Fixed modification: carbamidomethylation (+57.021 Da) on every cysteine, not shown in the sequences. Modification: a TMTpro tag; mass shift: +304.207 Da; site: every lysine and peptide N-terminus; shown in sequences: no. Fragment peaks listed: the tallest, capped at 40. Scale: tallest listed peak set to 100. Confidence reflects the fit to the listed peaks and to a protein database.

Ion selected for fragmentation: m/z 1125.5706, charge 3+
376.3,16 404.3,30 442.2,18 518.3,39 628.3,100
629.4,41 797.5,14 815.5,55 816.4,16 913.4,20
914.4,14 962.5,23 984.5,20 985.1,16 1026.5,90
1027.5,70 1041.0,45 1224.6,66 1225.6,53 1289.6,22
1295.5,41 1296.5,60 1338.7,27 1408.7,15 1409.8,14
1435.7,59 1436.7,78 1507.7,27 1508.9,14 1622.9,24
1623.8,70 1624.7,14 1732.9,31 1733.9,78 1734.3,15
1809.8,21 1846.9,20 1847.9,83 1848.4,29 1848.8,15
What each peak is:
mz,ion
984.5,b15^2+
1041.0,b16^2+
1295.5,y11
1296.5,b9
1408.7,y12
1409.8,y12 isotope
1436.7,b23^2+
Suggested sequence: TTISFALEEYLVSHAIPCYSLDGDNVR, 60%; else QPEDDSSQAFISTQNGSPRLNRAEVPAR, 10%
The fragments do not clearly separate these candidates.
Precursor neutral mass: 3373.690 Da

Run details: Source organism: Homo sapiens. Sample conditions: material: cultured cells; mixed conditions: mesothelioma patient-derived cell lines 7T, 8T, 13T and healthy primary control cells. For digestion, trypsin was used. Spectra were acquired by CID fragmentation; the instrument was Orbitrap Fusion Lumos. Expect fragment mass errors of up to 0.5 m/z.